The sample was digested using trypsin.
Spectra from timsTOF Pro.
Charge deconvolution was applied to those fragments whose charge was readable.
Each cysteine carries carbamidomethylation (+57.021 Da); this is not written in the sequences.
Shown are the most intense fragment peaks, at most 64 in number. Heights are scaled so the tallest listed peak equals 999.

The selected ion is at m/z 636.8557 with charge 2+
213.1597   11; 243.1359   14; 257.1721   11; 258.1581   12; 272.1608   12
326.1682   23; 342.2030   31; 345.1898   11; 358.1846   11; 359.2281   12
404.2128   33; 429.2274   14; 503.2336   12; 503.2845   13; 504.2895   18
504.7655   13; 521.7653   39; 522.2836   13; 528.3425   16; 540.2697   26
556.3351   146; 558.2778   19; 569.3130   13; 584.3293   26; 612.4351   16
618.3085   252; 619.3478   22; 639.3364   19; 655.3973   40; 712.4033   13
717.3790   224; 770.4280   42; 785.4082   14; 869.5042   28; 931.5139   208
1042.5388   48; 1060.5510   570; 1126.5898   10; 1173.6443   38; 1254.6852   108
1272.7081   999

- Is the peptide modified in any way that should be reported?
  Yes, the following: hydroxyisobutyrylation on K4.

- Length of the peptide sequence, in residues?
  Number of residues: 10.

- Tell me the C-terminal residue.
  Residue: lysine (K).

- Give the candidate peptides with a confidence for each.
    VLEK[+86.0368]VDVEQK | very likely, 90%

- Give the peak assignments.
  * 1272.7081 = precursor+
* 1060.5510 = y8+
* 618.3085 = y5+
* 717.3790 = y6+
* 931.5139 = y7+
* 556.3351 = b4+
* 1042.5388 = y8-H2O+
* 770.4280 = b6+
* 655.3973 = b5+
* 521.7653 = y8-H2O++
* 1173.6443 = y9+
* 404.2128 = y3+
* 342.2030 = b3+
* 869.5042 = b7+
* 558.2778 = int EK[+86.0368]VD
* 528.3425 = a4+
* 243.1359 = int LE
* 503.2845 = y4+
* 213.1597 = b2+
* 1126.5898 = b9+

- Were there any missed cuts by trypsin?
  No.